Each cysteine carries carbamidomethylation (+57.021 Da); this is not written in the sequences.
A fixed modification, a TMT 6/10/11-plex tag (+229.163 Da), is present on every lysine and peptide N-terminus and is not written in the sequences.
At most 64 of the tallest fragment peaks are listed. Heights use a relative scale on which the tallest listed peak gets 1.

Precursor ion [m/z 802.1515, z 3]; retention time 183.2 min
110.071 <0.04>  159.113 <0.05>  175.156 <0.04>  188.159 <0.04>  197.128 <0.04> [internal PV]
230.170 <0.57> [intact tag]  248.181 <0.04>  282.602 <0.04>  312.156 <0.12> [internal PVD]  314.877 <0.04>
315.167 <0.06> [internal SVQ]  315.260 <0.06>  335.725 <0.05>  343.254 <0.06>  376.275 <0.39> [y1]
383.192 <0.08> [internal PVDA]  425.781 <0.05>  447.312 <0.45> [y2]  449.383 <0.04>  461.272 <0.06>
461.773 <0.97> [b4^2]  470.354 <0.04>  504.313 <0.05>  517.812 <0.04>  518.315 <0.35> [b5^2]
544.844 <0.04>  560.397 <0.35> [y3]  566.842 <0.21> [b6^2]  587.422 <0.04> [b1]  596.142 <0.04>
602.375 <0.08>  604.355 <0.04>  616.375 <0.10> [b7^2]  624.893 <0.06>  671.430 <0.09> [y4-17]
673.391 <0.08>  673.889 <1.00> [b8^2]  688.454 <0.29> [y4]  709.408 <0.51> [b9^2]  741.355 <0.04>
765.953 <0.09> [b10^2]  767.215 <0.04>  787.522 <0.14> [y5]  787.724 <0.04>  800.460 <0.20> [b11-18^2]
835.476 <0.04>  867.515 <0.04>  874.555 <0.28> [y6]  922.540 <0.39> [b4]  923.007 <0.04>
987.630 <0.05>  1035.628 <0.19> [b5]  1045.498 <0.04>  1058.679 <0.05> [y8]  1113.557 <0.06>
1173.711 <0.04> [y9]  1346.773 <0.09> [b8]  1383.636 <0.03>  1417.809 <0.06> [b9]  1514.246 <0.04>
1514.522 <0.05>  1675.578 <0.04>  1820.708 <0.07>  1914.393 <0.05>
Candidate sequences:
* KGYDLPVDAISVQLAK, 0.99
Formula: C102[13C]12H189N22[15N]3O30; Backbone bonds with an ion: 13 of 15; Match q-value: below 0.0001; Protein match: Nebulin (Neb, A0A571BF58); Organism: Mus musculus; Neutral mass: 2403.433 Da

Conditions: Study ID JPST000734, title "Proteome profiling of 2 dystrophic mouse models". Sample source (organism): Mus musculus. Experimental condition: strain: C57BL/6 background; material: tibialis anterior muscle; health: mixed: healthy and Duchenne muscular dystrophy models; time: 16 weeks of age; multiplexed genotypes: wild type, mdx, mdx52 (3 mice each). The protein sample was treated with trypsin for digestion. Run on Q Exactive, fragmented with HCD.